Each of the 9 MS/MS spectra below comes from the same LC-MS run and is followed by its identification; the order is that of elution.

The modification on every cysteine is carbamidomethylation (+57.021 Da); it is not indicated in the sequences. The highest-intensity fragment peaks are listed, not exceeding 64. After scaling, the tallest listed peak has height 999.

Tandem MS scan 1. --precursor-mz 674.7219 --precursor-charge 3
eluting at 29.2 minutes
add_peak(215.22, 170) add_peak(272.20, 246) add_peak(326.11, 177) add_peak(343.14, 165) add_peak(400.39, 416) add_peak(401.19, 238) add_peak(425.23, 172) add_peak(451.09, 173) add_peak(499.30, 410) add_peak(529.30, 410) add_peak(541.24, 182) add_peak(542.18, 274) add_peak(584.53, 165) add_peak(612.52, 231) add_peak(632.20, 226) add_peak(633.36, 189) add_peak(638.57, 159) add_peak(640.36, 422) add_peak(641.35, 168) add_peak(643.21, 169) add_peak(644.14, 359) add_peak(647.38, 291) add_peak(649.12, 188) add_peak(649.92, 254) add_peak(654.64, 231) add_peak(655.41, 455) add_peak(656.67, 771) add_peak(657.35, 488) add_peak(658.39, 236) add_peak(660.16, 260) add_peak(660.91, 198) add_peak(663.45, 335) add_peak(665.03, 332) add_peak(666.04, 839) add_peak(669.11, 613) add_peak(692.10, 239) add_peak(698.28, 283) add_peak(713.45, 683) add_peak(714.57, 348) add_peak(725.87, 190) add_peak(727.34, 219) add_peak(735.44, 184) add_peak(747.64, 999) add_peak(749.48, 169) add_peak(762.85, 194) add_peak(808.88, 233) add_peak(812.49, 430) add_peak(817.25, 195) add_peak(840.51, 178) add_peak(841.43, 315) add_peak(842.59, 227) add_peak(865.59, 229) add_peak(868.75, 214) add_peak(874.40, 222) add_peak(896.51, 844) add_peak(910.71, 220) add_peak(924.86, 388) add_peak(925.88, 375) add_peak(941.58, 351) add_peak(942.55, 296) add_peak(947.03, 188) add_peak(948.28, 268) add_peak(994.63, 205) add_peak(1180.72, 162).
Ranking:
#1 LTGTRPTPTRVETLVGPAR (0.99)
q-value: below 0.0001 | Protein match: Bacterial SCP orthologue domain-containing protein (H641_07447, U1EVQ4) | Measured neutral mass: 2021.144 Da
Peak annotations: y3+ at 343.14 | y5+ at 499.30 | y6+ at 612.52 | y7+ at 713.45 | y9+ at 941.58 | y14++ at 747.64 | y16+++ at 584.53 | b2+ at 215.22 | b3+ at 272.20 | b5+ at 529.30 | b7+ at 727.34 | b10++ at 541.24 | b11+ at 1180.72 | b12++ at 655.41 | b16++ at 840.51 | b18++ at 924.86 | y4+ or y11+++ at 400.39 | p-H2O+++ at 669.11 | y7+ isotope at 714.57

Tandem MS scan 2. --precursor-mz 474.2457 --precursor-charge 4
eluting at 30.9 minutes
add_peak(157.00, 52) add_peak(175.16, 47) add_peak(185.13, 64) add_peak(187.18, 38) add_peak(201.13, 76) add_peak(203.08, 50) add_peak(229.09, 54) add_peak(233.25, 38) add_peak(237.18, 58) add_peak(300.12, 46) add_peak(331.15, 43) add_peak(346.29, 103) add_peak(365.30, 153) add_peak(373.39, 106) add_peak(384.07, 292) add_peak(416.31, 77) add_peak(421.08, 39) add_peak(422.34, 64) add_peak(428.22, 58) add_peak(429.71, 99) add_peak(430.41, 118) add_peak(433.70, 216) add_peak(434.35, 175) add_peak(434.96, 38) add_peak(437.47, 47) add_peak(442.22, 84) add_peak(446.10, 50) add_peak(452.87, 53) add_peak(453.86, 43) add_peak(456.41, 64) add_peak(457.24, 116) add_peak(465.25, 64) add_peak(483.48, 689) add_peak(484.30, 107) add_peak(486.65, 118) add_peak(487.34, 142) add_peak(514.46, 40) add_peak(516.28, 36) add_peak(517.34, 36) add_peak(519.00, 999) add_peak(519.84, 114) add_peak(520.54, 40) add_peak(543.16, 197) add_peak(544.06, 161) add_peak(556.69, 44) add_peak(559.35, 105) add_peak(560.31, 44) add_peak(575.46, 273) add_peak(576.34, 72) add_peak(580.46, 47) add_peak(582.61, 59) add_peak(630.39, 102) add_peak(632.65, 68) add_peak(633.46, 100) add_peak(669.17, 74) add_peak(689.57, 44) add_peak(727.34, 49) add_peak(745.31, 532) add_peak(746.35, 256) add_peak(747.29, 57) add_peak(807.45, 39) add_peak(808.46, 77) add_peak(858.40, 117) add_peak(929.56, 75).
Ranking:
#1 SDKVEADLAVHPDRWR (0.99)
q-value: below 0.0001 | Measured neutral mass: 1892.954 Da
Peak annotations: y3+ at 517.34 | y5++ at 365.30 | y6++ at 433.70 | y7++ at 483.48 | y8++ at 519.00 | y8+++ at 346.29 | y9++ at 575.46 | y9+++ at 384.07 | b2+ at 203.08 | b3+ at 331.15 | b5+ at 559.35 | b6+ at 630.39 | b7+ at 745.31 | b7++ at 373.39 | b8+ at 858.40 | b8++ at 429.71 | b9+ at 929.56 | b9++ at 465.25 | b13++ at 689.57 | b2-H2O+ at 185.13 | b5+ isotope at 560.31 | b7+ isotope at 746.35

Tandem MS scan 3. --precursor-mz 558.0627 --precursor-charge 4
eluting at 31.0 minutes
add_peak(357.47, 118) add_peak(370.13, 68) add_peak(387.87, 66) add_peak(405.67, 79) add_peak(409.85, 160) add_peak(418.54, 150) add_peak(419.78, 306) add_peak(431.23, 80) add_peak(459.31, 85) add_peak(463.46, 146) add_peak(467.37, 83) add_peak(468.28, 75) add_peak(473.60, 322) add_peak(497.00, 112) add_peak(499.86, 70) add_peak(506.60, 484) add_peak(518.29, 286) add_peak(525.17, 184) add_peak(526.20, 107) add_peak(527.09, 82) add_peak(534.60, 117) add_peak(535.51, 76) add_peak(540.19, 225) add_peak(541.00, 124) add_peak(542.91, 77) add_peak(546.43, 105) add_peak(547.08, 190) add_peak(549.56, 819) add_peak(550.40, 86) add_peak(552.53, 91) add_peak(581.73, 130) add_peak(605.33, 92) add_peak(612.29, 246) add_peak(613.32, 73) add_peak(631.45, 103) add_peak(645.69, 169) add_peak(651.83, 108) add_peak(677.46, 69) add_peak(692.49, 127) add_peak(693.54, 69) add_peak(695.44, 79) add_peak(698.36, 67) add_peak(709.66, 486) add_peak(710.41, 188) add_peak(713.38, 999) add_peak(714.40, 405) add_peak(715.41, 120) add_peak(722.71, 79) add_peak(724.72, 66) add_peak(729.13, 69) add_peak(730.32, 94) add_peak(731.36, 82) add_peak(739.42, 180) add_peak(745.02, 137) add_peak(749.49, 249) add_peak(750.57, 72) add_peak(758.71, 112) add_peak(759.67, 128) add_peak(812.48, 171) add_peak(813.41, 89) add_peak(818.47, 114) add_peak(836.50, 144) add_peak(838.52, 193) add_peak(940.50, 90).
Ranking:
#1 AKPNPTTKLPLQQVTSYQSK (0.99)
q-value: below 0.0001 | Measured neutral mass: 2228.222 Da
Peak annotations: y5+ at 612.29 | y6+ at 713.38 | y7+ at 812.48 | y8+ at 940.50 | b7+ at 710.41 | b8+ at 838.52 | b8++ at 419.78 | b13++ at 709.66 | b13+++ at 473.60 | b14+++ at 506.60 | y4+ or b10++ at 525.17 | y5+ isotope at 613.32 | y6+ isotope at 714.40 | y7+ isotope at 813.41

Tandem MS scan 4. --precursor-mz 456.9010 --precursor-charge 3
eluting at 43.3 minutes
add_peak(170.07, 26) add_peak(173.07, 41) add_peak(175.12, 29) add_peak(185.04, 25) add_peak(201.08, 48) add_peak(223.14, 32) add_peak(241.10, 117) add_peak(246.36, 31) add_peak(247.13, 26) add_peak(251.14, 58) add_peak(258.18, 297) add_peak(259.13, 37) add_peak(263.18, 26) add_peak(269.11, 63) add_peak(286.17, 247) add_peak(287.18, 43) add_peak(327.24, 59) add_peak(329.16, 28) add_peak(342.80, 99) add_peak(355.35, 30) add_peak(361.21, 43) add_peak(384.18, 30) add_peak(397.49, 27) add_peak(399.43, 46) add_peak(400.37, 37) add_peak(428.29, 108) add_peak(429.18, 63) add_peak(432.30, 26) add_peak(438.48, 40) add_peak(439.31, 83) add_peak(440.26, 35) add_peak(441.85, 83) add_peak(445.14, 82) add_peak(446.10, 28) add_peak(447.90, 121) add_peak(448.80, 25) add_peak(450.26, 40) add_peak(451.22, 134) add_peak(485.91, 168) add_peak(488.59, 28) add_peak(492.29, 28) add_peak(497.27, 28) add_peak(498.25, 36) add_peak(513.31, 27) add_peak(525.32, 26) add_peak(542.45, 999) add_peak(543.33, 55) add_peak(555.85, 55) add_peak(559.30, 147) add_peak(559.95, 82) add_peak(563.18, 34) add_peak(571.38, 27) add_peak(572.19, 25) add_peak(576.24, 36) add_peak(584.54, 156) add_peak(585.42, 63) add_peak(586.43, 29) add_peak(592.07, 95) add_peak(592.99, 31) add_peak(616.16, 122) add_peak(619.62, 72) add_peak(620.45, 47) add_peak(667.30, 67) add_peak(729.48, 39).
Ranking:
#1 WVIDGCLAAHAR (0.99)
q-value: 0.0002 | Protein match: Alpha-glucosidase/amylase family protein (H641_08090, U1EV41) | Measured neutral mass: 1367.681 Da
Peak annotations: y1+ at 175.12 | y5+ at 525.32 | y8++ at 428.29 | y9++ at 485.91 | y10++ at 542.45 | y11++ at 592.07 | b2+ at 286.17 | b5+ at 571.38 | a2+ at 258.18 | p-H2O+++ at 451.22

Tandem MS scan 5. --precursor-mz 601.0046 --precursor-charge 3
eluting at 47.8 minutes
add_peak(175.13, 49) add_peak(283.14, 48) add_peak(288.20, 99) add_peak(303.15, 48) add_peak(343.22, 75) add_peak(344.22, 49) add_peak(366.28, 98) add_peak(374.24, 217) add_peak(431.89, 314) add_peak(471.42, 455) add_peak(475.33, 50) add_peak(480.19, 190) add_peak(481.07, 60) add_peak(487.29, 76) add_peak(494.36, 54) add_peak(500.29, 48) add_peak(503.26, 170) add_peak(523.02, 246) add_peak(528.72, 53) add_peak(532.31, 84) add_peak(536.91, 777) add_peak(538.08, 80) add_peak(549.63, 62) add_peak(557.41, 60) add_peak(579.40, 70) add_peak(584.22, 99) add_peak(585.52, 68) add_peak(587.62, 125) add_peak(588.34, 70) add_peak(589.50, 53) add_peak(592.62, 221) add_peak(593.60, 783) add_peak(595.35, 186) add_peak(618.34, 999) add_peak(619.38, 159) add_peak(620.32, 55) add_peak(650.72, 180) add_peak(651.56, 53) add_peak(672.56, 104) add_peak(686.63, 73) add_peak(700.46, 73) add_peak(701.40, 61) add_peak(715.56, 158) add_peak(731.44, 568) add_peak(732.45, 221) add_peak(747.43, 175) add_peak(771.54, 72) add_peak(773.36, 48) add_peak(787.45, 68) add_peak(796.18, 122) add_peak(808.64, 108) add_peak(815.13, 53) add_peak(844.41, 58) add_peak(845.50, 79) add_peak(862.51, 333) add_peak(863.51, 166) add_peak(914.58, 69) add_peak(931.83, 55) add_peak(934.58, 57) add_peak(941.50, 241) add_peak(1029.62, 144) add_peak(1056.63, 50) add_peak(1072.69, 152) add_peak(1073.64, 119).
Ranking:
#1 IKDEEGVVSGTVIEVVK (0.90)
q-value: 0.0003 | Protein match: Small ribosomal subunit protein bS1 (rpsA, U1GH13) | Measured neutral mass: 1799.992 Da
Peak annotations: y5+ at 587.62 | y6+ at 686.63 | y7+ at 787.45 | y12++ at 593.60 | b6+ at 672.56 | p-H2O+++ at 595.35

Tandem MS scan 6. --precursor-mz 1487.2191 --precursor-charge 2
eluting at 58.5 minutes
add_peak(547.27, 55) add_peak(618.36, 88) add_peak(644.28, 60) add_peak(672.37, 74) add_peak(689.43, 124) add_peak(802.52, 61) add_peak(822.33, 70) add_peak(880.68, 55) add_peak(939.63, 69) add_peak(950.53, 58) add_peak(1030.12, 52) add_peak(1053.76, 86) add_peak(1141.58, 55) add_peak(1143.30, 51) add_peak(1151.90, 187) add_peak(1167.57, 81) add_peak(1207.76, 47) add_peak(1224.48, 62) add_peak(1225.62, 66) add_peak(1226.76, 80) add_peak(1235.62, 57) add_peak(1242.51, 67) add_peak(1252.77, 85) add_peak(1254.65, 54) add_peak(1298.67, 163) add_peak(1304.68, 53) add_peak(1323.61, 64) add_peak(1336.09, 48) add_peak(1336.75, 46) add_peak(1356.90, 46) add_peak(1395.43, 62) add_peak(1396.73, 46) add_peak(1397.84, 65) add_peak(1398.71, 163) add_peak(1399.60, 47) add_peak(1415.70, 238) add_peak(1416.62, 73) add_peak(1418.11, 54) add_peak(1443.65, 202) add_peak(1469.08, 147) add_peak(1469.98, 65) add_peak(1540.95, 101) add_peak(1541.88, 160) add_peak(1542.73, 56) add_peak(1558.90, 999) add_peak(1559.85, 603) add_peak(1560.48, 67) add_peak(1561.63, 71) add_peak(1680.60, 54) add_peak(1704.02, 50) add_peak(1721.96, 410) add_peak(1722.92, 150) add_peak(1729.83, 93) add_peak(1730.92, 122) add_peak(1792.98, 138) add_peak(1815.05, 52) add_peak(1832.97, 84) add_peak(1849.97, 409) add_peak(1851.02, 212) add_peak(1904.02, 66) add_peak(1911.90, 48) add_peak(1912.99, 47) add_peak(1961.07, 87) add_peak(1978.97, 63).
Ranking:
#1 WVQEEPINQGAYPYMNNHLAAELSAK (0.99)
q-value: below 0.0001 | Protein match: Alpha-ketoglutarate decarboxylase (kgd, A0A9X5LU15) | Measured neutral mass: 2972.424 Da
Peak annotations: y5+ at 547.27 | y6+ at 618.36 | y7+ at 689.43 | y8+ at 802.52 | y9+ at 939.63 | y10+ at 1053.76 | y11+ at 1167.57 | y12+ at 1298.67 | y14+ at 1558.90 | y15+ at 1721.96 | y16+ at 1792.98 | y17+ at 1849.97 | y21++ at 1151.90 | b11+ at 1252.77 | b12+ at 1415.70 | y13-H2O+ at 1443.65 | y14-H2O+ at 1540.95 | y14-NH3+ at 1541.88 | y15-H2O+ at 1704.02 | y17-NH3+ at 1832.97 | y18-NH3+ at 1961.07 | b11-NH3+ at 1235.62 | b12-H2O+ at 1397.84 | b12-NH3+ at 1398.71 | b16-NH3+ at 1904.02 | a5+ at 644.28 | b12-NH3+ isotope at 1399.60 | b12+ isotope at 1416.62 | y14-NH3+ isotope at 1542.73 | y14+ isotope at 1559.85 | y15+ isotope at 1722.92 | y17+ isotope at 1851.02

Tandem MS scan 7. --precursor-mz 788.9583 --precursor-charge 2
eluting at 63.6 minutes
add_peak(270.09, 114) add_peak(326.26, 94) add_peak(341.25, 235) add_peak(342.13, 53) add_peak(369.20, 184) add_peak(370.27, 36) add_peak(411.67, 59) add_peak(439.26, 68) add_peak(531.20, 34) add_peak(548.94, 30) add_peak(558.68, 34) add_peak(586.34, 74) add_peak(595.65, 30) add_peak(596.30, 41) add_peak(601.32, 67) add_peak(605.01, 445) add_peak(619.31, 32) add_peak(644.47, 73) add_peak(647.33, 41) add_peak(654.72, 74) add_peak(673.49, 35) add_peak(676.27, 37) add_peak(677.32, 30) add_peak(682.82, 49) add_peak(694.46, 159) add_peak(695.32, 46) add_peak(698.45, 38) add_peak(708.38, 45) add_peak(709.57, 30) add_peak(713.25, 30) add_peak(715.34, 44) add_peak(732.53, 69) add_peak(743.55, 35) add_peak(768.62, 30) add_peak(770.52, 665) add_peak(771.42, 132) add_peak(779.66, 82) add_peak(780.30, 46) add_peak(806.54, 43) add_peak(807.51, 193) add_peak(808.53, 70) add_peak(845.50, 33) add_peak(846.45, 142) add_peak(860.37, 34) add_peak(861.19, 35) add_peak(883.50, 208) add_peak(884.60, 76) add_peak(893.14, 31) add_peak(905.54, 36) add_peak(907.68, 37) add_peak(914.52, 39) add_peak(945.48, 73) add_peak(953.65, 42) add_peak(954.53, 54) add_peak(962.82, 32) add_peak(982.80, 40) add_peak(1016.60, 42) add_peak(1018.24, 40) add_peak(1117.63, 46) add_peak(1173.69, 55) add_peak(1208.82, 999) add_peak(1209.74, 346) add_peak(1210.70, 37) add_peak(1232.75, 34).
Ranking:
#1 LGVVPEVIPGLQEAR (0.99)
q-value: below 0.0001 | Protein match: Exopolyphosphatase (H641_09225, U1GE34) | Measured neutral mass: 1575.902 Da
Peak annotations: y6+ at 673.49 | y7+ at 770.52 | y8+ at 883.50 | y11+ at 1208.82 | y11++ at 605.01 | b3+ at 270.09 | b4+ at 369.20 | b7+ at 694.46 | b8+ at 807.51 | a4+ at 341.25 | b4+ isotope at 370.27 | b7+ isotope at 695.32 | y7+ isotope at 771.42 | b8+ isotope at 808.53 | y8+ isotope at 884.60 | y11+ isotope at 1209.74

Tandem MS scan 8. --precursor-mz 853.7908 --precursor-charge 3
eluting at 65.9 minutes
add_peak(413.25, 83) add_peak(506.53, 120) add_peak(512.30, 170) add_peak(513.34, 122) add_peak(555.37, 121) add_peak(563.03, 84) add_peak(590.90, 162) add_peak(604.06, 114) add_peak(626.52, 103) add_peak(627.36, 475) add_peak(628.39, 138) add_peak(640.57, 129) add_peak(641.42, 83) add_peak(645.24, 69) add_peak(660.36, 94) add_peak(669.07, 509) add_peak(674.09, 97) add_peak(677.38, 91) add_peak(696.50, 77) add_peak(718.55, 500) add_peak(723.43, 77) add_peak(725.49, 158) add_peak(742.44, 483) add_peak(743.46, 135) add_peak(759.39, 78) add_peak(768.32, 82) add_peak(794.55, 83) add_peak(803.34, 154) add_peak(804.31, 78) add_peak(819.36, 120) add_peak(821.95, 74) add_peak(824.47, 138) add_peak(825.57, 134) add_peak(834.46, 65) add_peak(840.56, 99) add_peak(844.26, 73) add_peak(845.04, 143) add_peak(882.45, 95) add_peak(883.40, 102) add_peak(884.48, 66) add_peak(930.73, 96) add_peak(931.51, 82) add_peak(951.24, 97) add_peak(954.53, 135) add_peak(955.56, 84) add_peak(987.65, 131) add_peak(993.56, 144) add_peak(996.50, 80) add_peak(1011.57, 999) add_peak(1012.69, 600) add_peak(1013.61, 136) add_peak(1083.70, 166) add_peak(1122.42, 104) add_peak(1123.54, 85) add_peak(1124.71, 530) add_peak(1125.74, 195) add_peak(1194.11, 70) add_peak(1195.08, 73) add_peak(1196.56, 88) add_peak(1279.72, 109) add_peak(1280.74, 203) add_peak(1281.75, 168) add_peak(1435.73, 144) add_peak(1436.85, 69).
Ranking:
#1 TGDESIRPNPLVGVLGVIDDVHTR (0.90)
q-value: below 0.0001 | Protein match: Phosphoribosylformylglycinamidine synthase subunit PurL (purL, A0A9X5R4J5) | Measured neutral mass: 2558.351 Da
Peak annotations: y3+ at 413.25 | y4+ at 512.30 | y5+ at 627.36 | y6+ at 742.44 | y8+ at 954.53 | y9+ at 1011.57 | y9++ at 506.53 | y10+ at 1124.71 | y12+ at 1280.74 | b7+ at 759.39 | b11++ at 590.90 | b12+ at 1279.72 | b12++ at 640.57 | b13++ at 669.07 | b14+ at 1435.73 | b14++ at 718.55 | b16++ at 803.34 | y9-H2O+ at 993.56 | b16-H2O++ at 794.55 | y5+ isotope at 628.39 | y6+ isotope at 743.46 | y8+ isotope at 955.56 | y9+ isotope at 1012.69 | y10+ isotope at 1125.74 | y12+ isotope at 1281.75 | b14+ isotope at 1436.85

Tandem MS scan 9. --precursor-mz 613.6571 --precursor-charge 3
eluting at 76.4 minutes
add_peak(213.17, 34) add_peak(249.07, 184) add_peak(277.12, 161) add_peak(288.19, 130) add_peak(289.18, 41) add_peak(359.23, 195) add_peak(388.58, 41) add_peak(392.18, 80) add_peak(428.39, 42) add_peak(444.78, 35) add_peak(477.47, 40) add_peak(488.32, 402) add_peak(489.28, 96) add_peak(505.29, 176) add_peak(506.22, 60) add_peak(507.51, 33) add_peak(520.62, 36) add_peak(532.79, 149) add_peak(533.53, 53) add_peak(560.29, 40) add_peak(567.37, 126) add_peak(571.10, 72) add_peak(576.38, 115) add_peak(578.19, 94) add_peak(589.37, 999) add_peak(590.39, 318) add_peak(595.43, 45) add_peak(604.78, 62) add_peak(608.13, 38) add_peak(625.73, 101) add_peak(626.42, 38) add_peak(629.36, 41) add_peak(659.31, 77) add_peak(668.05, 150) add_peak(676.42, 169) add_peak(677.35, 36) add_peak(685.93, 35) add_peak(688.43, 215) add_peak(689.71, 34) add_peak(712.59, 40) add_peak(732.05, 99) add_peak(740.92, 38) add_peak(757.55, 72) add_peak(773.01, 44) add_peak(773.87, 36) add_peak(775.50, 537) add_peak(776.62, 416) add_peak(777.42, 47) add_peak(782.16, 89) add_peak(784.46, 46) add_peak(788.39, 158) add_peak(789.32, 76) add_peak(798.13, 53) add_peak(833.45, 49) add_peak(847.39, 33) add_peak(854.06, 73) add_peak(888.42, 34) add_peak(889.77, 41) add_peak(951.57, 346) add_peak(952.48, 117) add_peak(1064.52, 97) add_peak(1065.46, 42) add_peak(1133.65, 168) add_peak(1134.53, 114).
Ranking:
#1 YIDLPDAYLSVTEALR (0.99)
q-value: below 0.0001 | Protein match: CTP synthase (pyrG, U1GHT5) | Measured neutral mass: 1837.949 Da
Peak annotations: y2+ at 288.19 | y3+ at 359.23 | y4+ at 488.32 | y5+ at 589.37 | y6+ at 688.43 | y7+ at 775.50 | y8++ at 444.78 | y12++ at 668.05 | y14++ at 782.16 | b2+ at 277.12 | b3+ at 392.18 | b4+ at 505.29 | b7+ at 788.39 | b8+ at 951.57 | b9+ at 1064.52 | b9++ at 532.79 | b10++ at 576.38 | b11++ at 625.73 | b12++ at 676.42 | b13++ at 740.92 | b10-H2O+ at 1133.65 | b10-H2O++ at 567.37 | b13-H2O++ at 732.05 | y4+ isotope at 489.28 | b4+ isotope at 506.22 | y5+ isotope at 590.39 | b7+ isotope at 789.32 | b8+ isotope at 952.48 | b9+ isotope at 1065.46 | b10-H2O+ isotope at 1134.53

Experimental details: The sample was sourced from Cutibacterium granulosum DSM 20700. Proteins were cut into peptides with trypsin. Mass spectrometer: Orbitrap Fusion Lumos. Fragmentation method: CID. Expect fragment mass errors of up to 0.5 m/z.